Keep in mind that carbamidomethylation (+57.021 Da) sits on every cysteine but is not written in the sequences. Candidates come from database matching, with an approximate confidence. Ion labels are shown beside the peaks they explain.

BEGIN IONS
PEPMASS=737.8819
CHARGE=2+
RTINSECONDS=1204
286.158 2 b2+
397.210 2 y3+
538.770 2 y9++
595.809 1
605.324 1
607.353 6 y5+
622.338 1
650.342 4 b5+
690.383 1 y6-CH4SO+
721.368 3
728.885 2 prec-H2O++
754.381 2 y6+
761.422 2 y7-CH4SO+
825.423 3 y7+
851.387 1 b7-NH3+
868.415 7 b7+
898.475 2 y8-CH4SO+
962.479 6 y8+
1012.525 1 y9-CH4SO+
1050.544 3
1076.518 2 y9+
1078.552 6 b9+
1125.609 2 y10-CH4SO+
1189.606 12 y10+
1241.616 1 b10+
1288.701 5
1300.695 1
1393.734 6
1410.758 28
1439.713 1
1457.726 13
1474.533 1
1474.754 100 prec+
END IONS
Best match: WVLNHAM[Oxidation]PIYSK [confident]
Modifications: oxidation on M7
Elemental formula: C69H103N17O17S
Calculated monoisotopic mass: 1473.7439 Da
Cleavages seen: 8 of 11
Precursor neutral mass: 1473.749 Da

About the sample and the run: The analysed material came from Phytophthora nicotianae. Sample details: material: zoospore flagella membrane fraction; time: zoospore stage; medium: V8 liquid medium, then 2% water agar for 7 days, zoospores released in water; extract: membrane-enriched (Mem-PER), SDS-PAGE gel band in-gel tryptic digest. The protease used was trypsin. MS/MS acquired on timsTOF Pro.